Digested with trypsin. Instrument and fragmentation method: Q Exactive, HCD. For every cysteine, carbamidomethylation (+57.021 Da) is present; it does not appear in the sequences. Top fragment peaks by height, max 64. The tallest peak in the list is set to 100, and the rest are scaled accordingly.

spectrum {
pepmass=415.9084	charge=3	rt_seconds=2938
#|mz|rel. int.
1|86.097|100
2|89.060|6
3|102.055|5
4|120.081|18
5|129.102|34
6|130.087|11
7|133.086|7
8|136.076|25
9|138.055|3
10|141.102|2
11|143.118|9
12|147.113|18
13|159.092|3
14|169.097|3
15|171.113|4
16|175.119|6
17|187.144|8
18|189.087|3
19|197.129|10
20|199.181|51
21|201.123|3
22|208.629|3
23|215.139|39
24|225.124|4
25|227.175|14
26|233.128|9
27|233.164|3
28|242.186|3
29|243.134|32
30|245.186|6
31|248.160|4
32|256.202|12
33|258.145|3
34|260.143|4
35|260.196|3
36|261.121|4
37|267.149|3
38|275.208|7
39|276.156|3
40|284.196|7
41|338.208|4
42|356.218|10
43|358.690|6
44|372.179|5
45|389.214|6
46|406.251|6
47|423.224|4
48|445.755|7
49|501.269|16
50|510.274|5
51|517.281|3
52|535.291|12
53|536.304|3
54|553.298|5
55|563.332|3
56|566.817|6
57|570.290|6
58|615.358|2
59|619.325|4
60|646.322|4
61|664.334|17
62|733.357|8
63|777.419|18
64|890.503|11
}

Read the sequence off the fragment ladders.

A neutral mass of 1244.703 Da follows from the precursor at m/z 415.9084 with charge 3+.

The y-ion series, read from the C-terminus, with a start of 19.018 (water plus a proton):
y1 147.113: +128.095 = K
y2 275.208: +128.095 = K
y3 406.251: +131.043 = M
y4 535.291: +129.040 = E
y5 664.334: +129.043 = E
y6 777.419: +113.085 = L/I
y7 890.503: +113.084 = L/I
MH+ exceeds the last y ion by 355.21, corresponding to an unassigned stretch

b series | from N-terminus | start H+ (1.007):
b2 227.175: +226.168 = perhaps L/I + L/I
b3 356.218: +129.043 = E

Putting the steps together: (226.168 Da)ELLEEMKK. This is not a full sequence. Read L as L or I.

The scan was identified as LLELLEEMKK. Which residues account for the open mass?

Gap 226.168 -> LL (226.168)
Total: 1244.705 Da calculated, 1244.703 Da from the precursor.

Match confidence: very strong, 99%
What each peak is:
- immonium L/I, 86.10
- immonium E, 102.06
- y1-H2O, 129.10
- y1-NH3, 130.09
- y1, 147.11
- a2, 199.18
- LE-CO internal, 215.14
- LE-H2O internal, 225.12
- b2, 227.18
- LE internal, 243.13
- MK internal, 260.14
- y2, 275.21
- b3-H2O, 338.21
- b3, 356.22
- LEE internal, 372.18
- y6++, 389.21
- y3, 406.25
- y7++, 445.76
- y8-H2O++, 501.27
- y8++, 510.27
- y4-H2O, 517.28
- y4, 535.29
- y9++, 566.82
- y5-H2O, 646.32
- y5, 664.33
- y6, 777.42
- y7, 890.50